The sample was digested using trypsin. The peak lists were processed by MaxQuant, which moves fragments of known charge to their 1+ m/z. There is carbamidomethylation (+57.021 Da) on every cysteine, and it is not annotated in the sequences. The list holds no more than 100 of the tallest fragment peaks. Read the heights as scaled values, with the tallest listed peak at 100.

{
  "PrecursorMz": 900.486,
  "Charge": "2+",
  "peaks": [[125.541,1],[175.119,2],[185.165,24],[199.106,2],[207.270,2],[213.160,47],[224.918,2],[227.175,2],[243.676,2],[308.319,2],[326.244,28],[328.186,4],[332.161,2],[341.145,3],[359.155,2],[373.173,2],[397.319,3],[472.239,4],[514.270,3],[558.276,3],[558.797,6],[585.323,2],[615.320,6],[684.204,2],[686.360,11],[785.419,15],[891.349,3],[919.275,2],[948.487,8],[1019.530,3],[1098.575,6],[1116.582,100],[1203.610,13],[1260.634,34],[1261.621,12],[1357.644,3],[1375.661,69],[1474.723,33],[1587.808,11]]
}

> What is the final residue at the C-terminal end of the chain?
That is arginine (R).

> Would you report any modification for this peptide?
Negative.

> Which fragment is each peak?
175.119 y1 +R | 514.270 y4 +HTT | 615.320 y5 +T | 686.360 y6 +A | 785.419 y7 +V | 948.487 y8 +Y | 1019.530 y9 +A | 1116.582 y10 +P | 558.797 y10 2+ | 1203.610 y11 +S | 1260.634 y12 +G | 1375.661 y13 +D | 1474.723 y14 +V | 1587.808 y15 +L | 213.160 b2 +LV | 326.244 b3 +L | 1098.575 y10-H2O | 1357.644 y13-H2O | 185.165 a2 | 328.186 internal LVD | 332.161 internal PAY | 359.155 internal VDGS

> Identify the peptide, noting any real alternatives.
LVLVDGSPAYVATHTTR (almost certain)

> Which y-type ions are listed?
y1, y4, y5, y6, y7, y8, y9, y10, y11, y12, y13, y14 and y15.

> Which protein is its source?
Fatty acid synthase (SFRICE_016610, A0A2H1WN88, Spodoptera frugiperda), residues 2288 to 2304 (not unique: other genes encoding it, 2).